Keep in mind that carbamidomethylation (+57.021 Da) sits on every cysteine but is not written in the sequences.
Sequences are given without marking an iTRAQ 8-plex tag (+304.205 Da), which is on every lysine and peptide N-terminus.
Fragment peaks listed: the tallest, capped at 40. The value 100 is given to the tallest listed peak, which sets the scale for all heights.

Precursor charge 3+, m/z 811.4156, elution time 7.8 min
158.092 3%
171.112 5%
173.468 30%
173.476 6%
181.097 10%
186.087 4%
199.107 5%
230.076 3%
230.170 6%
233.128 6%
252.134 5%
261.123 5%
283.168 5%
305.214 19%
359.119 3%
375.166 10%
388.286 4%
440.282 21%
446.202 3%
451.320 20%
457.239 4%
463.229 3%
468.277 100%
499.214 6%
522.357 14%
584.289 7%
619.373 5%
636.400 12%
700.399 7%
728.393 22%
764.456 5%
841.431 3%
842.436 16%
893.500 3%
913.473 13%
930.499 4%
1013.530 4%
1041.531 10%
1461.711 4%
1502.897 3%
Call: YPYNAQPTANDEQNAK
Reliability: 99%
Modified residues: only the fixed ones; Precursor error: +0.8 ppm; Share of listed intensity explained: 80%; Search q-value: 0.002; Protein match: Casein kinase I homolog 2 (YCK2, P23292); Location: 509-524; Precursor neutral mass: 2431.225 Da
Identified fragments:
451.32: y1
522.36: y2
636.40: y3
764.46: y4
893.50: y5
468.28: b1
728.39: b3
842.44: b4
913.47: b5
1041.53: b6
619.37: y3-NH3
440.28: a1
700.40: a3
1013.53: a6
158.09: NA-CO internal
171.11: PT-CO internal
181.10: PT-H2O internal
186.09: NA internal
199.11: PT internal
230.08: ND internal
233.13: PY-CO internal
261.12: PY internal
359.12: NDE internal
375.17: PYN internal
446.20: PYNA internal
499.21: PTAND internal
305.21: cleaved tag

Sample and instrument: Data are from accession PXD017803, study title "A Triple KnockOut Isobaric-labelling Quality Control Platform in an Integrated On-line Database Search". The sample analysed here came from Saccharomyces cerevisiae. Digestion enzyme: trypsin. Tandem mass spectra were obtained by HCD.